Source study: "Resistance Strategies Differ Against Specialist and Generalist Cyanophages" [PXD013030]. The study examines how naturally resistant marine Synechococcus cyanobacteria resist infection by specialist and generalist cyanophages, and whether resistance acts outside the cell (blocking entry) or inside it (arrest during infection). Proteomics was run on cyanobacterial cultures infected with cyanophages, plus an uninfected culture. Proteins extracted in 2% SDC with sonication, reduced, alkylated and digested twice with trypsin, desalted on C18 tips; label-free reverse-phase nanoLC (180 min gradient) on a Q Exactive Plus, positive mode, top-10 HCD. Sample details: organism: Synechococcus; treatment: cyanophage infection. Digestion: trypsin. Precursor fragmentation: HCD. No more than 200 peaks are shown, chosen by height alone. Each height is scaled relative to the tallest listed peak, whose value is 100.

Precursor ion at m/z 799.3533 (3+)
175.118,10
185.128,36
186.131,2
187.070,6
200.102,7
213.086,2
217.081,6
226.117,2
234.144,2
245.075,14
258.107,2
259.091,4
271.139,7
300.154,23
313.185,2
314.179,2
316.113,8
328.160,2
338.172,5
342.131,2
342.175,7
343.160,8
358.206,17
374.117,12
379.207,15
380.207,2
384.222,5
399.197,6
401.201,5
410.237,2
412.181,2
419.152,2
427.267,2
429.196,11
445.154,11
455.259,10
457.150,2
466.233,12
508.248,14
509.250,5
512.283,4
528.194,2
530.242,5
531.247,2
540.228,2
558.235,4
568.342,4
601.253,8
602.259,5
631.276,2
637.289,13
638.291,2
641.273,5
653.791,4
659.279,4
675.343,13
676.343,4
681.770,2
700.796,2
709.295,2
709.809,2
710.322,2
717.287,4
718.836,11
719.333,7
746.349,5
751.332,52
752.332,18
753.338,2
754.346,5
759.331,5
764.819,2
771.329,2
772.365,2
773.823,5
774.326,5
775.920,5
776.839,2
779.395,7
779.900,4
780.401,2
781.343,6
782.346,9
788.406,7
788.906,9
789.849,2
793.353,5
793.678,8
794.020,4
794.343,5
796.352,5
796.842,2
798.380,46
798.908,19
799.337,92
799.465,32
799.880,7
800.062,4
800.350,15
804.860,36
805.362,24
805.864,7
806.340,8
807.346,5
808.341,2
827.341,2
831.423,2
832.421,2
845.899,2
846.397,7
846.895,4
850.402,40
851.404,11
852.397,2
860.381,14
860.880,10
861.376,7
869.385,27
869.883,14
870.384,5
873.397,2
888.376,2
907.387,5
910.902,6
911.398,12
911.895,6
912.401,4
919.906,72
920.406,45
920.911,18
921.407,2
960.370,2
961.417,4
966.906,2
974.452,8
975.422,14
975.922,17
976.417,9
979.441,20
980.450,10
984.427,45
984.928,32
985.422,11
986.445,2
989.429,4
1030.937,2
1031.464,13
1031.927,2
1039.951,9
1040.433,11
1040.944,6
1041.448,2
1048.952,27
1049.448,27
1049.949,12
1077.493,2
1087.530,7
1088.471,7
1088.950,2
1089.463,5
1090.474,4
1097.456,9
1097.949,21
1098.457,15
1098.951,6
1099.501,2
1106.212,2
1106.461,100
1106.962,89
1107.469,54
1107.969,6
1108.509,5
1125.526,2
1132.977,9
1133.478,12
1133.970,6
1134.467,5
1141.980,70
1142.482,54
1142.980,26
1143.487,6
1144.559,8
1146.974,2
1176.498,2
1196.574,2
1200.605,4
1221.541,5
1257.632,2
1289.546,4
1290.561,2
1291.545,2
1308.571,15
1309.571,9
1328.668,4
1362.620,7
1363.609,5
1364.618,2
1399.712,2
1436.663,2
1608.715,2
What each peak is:
175.118  y1
379.207  y3
508.248  y4
637.289  y5
751.332  y6
850.402  y7
979.441  y8
1221.541  y10
1308.571  y11
1436.663  y12
718.836  y12++
1608.715  y14
804.860  y14++
869.385  y15++
919.906  y16++
984.427  y17++
1048.952  y18++
1106.461  y19++
1141.980  y20++
185.128  b2
300.154  b3
429.196  b4
558.235  b5
659.279  b6
960.370  b9
1088.471  b10
1289.546  b12
709.295  b13++
773.823  b14++
1291.545  y11-NH3
710.322  y12-NH3++
796.352  y14-NH3++
860.381  y15-H2O++
910.902  y16-H2O++
911.398  y16-NH3++
975.422  y17-H2O++
1039.951  y18-H2O++
1040.433  y18-NH3++
1097.456  y19-H2O++
1097.949  y19-NH3++
1132.977  y20-H2O++
540.228  b5-H2O
641.273  b6-H2O
827.341  b8-H2O
700.796  b13-NH3++
764.819  b14-H2O++
401.201  a4
530.242  a5
793.353  precursor-H2O+++
187.070  internal AD
217.081  internal DE-CO
245.075  internal DE
258.107  internal QE
259.091  internal EE
316.113  internal ADE
343.160  internal EVN
374.117  internal DEE
445.154  internal ADEE
186.131  b2 13C
380.207  y3 13C
509.250  y4 13C
531.247  a5 13C
638.291  y5 13C
719.333  y12++ 13C
752.332  y6 13C
753.338  y6 13C2
774.326  b14++ 13C
805.362  y14++ 13C
805.864  y14++ 13C2
851.404  y7 13C
860.880  y15-H2O++ 13C
861.376  y15-H2O++ 13C2
869.883  y15++ 13C
870.384  y15++ 13C2
911.895  y16-NH3++ 13C
912.401  y16-NH3++ 13C2
920.406  y16++ 13C
920.911  y16++ 13C2
921.407  y16++ 13C3
975.922  y17-H2O++ 13C
976.417  y17-H2O++ 13C2
980.450  y8 13C
984.928  y17++ 13C
985.422  y17++ 13C2
1040.944  y18-NH3++ 13C
1041.448  y18-NH3++ 13C2
1049.448  y18++ 13C
1049.949  y18++ 13C2
1098.457  y19-NH3++ 13C
1098.951  y19-NH3++ 13C2
1106.962  y19++ 13C
1107.469  y19++ 13C2
1107.969  y19++ 13C3
1133.478  y20-H2O++ 13C
1133.970  y20-H2O++ 13C2
1134.467  y20-H2O++ 13C3
1142.482  y20++ 13C
1142.980  y20++ 13C2
1143.487  y20++ 13C3
1309.571  y11 13C
Match: IADEETEGDKSNQEVNEEGFR
Assignment confidence: 99%
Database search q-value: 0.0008
Peptide ends: one end was not made by the enzyme
Residues whose order the peaks leave open: G8-D9, G19-F20